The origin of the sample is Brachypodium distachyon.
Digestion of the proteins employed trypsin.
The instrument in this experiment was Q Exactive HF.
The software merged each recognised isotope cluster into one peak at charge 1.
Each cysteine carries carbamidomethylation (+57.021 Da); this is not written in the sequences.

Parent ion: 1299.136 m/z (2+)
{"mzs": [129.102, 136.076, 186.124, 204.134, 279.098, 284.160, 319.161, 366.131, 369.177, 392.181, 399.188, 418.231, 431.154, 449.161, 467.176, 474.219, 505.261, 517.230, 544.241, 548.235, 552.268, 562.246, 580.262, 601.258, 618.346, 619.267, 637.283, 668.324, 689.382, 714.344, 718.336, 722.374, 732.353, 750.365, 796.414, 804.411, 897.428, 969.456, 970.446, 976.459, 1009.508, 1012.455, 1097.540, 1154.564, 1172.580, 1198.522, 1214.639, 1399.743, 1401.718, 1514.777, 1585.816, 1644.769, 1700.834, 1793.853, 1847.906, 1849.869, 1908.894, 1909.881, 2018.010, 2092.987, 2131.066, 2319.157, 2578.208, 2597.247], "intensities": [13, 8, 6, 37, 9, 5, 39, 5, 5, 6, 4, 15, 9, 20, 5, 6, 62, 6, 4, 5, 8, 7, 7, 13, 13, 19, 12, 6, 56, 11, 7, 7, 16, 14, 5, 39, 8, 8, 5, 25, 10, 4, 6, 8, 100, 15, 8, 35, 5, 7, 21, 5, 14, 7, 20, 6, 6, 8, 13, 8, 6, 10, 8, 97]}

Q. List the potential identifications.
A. YDSTLGIFDADVKPVGDN[Deamidated]AISVDGK
Confidence in the match: 99%

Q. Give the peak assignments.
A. 129.102 -> y(1)-H2O, 136.076 -> imm. Y, 186.124 -> y(2)-H2O, 204.134 -> y(2), 279.098 -> b(2), 319.161 -> y(3), 366.131 -> b(3), 369.177 -> PVGD internal, 418.231 -> y(4), 449.161 -> b(4)-H2O, 467.176 -> b(4), 505.261 -> y(5), 552.268 -> a(5), 562.246 -> b(5)-H2O, 580.262 -> b(5), 618.346 -> y(6), 619.267 -> b(6)-H2O, 637.283 -> b(6), 689.382 -> y(7), 722.374 -> a(7), 732.353 -> b(7)-H2O, 750.365 -> b(7), 804.411 -> y(8), 897.428 -> b(8), 976.459 -> y(10), 1009.508 -> y(20)++, 1012.455 -> b(9), 1154.564 -> y(12)-H2O, 1172.580 -> y(12), 1198.522 -> b(11), 1399.743 -> y(14), 1514.777 -> y(15), 1585.816 -> y(16), 1700.834 -> y(17), 1793.853 -> b(17), 1847.906 -> y(18), 1908.894 -> b(18), 1909.881 -> b(18) isotope, 2018.010 -> y(20), 2092.987 -> b(20), 2131.066 -> y(21), 2319.157 -> y(23), 2597.247 -> precursor